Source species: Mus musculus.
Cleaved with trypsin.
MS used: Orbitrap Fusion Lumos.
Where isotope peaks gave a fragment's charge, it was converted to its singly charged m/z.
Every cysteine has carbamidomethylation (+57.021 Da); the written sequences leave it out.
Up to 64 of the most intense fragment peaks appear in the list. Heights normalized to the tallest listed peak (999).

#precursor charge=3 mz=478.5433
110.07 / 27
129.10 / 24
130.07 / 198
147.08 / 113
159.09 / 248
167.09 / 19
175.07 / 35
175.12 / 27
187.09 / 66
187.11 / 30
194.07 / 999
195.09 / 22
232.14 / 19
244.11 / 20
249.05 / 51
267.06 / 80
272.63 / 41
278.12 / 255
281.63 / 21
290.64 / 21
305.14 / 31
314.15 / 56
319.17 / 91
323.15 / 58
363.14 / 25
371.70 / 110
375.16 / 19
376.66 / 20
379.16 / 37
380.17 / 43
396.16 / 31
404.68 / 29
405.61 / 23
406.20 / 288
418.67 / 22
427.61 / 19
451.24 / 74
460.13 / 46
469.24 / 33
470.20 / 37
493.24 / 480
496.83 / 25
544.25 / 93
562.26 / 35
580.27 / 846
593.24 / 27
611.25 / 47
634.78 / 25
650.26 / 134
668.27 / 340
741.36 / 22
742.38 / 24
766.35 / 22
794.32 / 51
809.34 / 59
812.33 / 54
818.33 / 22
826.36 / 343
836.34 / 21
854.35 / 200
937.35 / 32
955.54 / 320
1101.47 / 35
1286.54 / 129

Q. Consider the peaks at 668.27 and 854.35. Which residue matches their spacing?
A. A difference of 186.08 is observed; it matches tryptophan (W), residue mass 186.08.

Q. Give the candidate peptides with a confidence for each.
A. GQHGSGSGWSSSSGR (confidence 99%)

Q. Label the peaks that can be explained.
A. 110.07 = Imm-H, 147.08 = int. SS-CO, 159.09 = Imm-W, 167.09 = int. HG-CO, 175.07 = int. SS, 175.12 = y1, 195.09 = int. HG, 232.14 = y2, 244.11 = int. GW, 281.63 = y6-H2O 2+, 290.64 = y6 2+, 305.14 = b3-H2O, 319.17 = y3, 323.15 = b3, 363.14 = b4-NH3, 375.16 = y7-NH3 2+, 380.17 = b4, 406.20 = y4, 418.67 = b9-H2O 2+, 493.24 = y5, 562.26 = y6-H2O, 580.27 = y6, 593.24 = b7-H2O, 611.25 = b7, 650.26 = b8-H2O, 668.27 = b8, 766.35 = y7, 826.36 = a9, 836.34 = b9-H2O, 854.35 = b9

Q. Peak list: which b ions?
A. b3, b4, b7, b8 and b9.